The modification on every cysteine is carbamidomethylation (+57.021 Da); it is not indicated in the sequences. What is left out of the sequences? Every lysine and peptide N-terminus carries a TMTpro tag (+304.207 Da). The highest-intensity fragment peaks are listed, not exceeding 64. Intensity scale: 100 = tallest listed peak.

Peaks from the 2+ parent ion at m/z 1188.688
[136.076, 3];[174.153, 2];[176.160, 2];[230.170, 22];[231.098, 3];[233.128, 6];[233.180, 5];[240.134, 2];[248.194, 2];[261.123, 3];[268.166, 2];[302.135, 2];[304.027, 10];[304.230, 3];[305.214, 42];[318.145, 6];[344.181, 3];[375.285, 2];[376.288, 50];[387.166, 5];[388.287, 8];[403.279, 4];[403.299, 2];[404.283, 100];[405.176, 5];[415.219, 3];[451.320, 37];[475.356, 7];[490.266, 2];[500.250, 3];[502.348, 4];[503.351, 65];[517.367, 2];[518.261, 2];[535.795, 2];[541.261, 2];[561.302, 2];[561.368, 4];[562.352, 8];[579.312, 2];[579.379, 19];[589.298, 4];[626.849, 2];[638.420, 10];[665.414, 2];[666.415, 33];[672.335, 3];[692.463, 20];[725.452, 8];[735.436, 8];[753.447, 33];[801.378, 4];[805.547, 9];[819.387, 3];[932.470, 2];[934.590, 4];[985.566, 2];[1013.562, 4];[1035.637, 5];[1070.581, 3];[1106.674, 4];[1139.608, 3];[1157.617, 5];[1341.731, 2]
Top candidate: VVYSPYGSLATEILQK, 99%
Modifications: only the fixed ones
Formula: C98[13C]14H180N20[15N]4O31
Monoisotopic mass: 2375.3597 Da
Matched intensity: 83%
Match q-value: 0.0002
Protein match: UDP-glucuronosyltransferase 1A1 (Ugt1a1, Q64550)
Protein positions: 227-242
Order not fixed by the main ion series: P5-Y6
Fragment annotation: 136.076 is Imm-Y | 231.098 is internal TE | 233.128 is internal PY-CO | 261.123 is internal PY | 302.135 is internal ATE | 305.214 is cleaved tag | 318.145 is internal PYG | 344.181 is internal TEI | 376.288 is a1 | 404.283 is b1 | 405.176 is internal SPYG | 415.219 is internal LATE | 451.320 is y1 | 475.356 is a2 | 503.351 is b2 | 518.261 is internal PYGSL | 561.368 is y2-H2O | 562.352 is y2-NH3 | 579.379 is y2 | 589.298 is internal PYGSLA | 638.420 is a3 | 666.415 is b3 | 692.463 is y3 | 725.452 is a4 | 735.436 is b4-H2O | 753.447 is b4 | 805.547 is y4 | 934.590 is y5 | 985.566 is a6 | 1013.562 is b6 | 1035.637 is y6 | 1070.581 is b7 | 1106.674 is y7 | 1139.608 is b8-H2O | 1157.617 is b8 | 1341.731 is b10

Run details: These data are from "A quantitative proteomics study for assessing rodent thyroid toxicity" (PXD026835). The sample was taken from Rattus norvegicus. Experimental condition: strain: Wistar (RjHan:WI), male; material: liver; fraction: 1. The proteins underwent trypsin digestion. Fragmentation: HCD; instrument: Q Exactive HF.